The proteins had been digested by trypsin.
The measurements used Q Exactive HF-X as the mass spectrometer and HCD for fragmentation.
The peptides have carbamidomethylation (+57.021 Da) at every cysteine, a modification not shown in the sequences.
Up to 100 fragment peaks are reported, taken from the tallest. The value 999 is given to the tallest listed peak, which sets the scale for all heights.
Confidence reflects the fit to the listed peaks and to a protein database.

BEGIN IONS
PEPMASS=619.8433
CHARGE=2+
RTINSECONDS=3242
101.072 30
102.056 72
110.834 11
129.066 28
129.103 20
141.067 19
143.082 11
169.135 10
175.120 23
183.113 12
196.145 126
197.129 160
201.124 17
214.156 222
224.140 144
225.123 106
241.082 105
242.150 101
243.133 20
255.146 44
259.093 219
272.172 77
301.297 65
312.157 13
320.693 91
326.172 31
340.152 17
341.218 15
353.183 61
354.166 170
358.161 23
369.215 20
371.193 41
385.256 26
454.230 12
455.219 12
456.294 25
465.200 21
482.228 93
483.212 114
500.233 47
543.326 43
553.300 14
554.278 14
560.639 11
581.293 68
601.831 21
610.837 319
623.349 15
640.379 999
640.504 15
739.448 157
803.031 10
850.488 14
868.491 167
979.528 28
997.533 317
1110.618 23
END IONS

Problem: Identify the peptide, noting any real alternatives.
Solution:
1. QLEEVPSALPR (firm, 99%)

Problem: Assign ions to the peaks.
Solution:
175.120,y1
272.172,y2
385.256,y3
456.294,y4
543.326,y5
640.379,y6
320.693,y6++
739.448,y7
868.491,y8
997.533,y9
1110.618,y10
242.150,b2
371.193,b3
500.233,b4
255.146,y2-NH3
623.349,y6-NH3
850.488,y8-H2O
979.528,y9-H2O
224.140,b2-H2O
225.123,b2-NH3
353.183,b3-H2O
354.166,b3-NH3
482.228,b4-H2O
483.212,b4-NH3
581.293,b5-H2O
101.072,a1
214.156,a2
610.837,parent-H2O++
169.135,int VP-CO
197.129,int VP
241.082,int EE-H2O
243.133,int LE
259.093,int EE
326.172,int EVP
340.152,int EEV-H2O
358.161,int EEV
369.215,int PSAL
102.056,imm E

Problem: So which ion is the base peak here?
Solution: Peak at m/z 640.379, assigned y6: the last 6 residues (PSALPR), charge 1+.

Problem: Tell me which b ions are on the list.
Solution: b2, b3 and b4.